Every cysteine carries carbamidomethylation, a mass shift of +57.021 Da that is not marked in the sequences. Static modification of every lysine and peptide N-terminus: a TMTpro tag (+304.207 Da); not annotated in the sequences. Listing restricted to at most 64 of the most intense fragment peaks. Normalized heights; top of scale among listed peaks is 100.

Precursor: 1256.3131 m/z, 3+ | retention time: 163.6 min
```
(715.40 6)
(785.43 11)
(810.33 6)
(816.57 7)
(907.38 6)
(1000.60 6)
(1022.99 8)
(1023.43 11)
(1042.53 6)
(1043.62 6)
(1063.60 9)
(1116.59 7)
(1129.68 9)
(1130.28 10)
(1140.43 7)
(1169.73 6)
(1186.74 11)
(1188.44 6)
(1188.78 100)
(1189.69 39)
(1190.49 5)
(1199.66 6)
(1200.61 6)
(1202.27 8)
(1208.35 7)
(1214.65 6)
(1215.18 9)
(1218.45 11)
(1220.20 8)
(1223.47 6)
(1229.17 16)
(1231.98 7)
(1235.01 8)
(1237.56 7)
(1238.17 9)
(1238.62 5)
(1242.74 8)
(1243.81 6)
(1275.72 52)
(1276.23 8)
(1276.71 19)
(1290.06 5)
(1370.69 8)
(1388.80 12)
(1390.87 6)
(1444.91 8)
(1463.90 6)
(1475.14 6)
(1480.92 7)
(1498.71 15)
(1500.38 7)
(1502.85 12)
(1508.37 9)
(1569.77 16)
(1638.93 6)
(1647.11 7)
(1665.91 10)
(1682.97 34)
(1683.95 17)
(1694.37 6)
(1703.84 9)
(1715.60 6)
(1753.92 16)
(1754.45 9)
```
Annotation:
715.40,y6
816.57,y7 +T
1188.78,y10 +PQF
1275.72,y11 +S
1388.80,y12 +L
1502.85,y13 +N
1665.91,y14 +Y
1000.60,b7
1129.68,b8 +E
1242.74,b9 +L
1498.71,b11 +QQ
1569.77,b12 +A
785.43,b12(2+)
1682.97,b13 +L
1023.43,b16(2+) +SQM[+15.9949]
1290.06,b21(2+)
1703.84,b28(2+)
1480.92,b11-H2O
1189.69,y10 isotope
1243.81,b9 isotope
1683.95,b13 isotope
Rank 1: SGSISYTELQQALSQM[+15.9949]GYNLSPQFTQLLVSR 0.90
Chemical formula: C159[13C]7H265N41[15N]2O54S
Theoretical neutral mass: 3765.9208 Da
Precursor mass error: -0.9 ppm
Bonds covered: 15 of 30
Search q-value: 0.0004
Source protein: Peflin (PEF1, Q9UBV8)
Protein positions: 198-228
Taxon: Homo sapiens

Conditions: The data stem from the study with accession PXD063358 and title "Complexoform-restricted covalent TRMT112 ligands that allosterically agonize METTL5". Material from Homo sapiens was analysed. Sample details: strain: Ramos; material: cells; extract: streptavidin enrichment of probe-labelled proteins (protein-directed ABPP); method: TMT multiplex, MS3, Orbitrap; multiplexed conditions: DMSO or competitors FWG-1A, FWG-1B, FWG-2A, FWG-2B (50 µM, 3 h) followed by alkyne probes FWG-3A, FWG-3B, FWG-4A, FWG-4B (10 µM, 1 h); fraction: 01. Digestion was done with trypsin. Fragmentation used: CID. Fragment m/z values are accurate only to about 0.5.